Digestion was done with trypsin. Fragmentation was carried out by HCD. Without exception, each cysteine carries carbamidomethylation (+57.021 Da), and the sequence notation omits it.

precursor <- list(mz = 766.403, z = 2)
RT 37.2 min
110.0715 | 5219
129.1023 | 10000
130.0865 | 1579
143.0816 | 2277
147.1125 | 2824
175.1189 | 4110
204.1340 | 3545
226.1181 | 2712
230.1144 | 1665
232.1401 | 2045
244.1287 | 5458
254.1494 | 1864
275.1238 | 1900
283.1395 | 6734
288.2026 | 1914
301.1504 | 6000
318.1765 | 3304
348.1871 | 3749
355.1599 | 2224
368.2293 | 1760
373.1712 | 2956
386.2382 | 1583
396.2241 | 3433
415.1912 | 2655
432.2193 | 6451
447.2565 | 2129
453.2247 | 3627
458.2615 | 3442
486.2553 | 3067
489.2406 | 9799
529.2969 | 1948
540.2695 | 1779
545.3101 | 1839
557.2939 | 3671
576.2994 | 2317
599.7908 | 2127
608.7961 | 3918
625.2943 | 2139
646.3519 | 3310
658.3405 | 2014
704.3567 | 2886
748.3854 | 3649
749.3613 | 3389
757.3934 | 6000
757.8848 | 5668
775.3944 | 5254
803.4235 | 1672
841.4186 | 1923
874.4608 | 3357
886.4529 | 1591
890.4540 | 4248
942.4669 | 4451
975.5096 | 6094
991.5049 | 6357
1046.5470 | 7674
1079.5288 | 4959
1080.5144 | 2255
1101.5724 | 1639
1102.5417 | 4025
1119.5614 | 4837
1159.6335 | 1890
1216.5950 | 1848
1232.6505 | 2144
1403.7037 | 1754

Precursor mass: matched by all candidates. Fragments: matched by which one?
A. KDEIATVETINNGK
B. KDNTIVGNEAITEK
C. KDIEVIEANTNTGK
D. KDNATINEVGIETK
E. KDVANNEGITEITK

Chosen: A (KDEIATVETINNGK).

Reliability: 0.99
Annotated peaks: 129.1023 y1-18 | 1046.5470 y10 | 432.2193 y4 | 975.5096 y9 | 301.1504 y3-17 | 757.3934 precursor-18(2+) | 757.8848 precursor-17(2+) | 244.1287 b2 | 775.3944 y7 | 557.2939 b5 | 204.1340 y2 | 458.2615 a4 | 874.4608 y8 | 646.3519 y6 | 318.1765 y3 | 486.2553 b4 | 373.1712 b3 | 147.1125 y1 | 226.1181 b2-18 | 415.1912 y4-17 | 355.1599 b3-18 | 658.3405 b6 | 529.2969 a5 | 1159.6335 y11 | 540.2695 b5-17 | 1403.7037 y13 | 886.4529 b8 | 130.0865 y1-17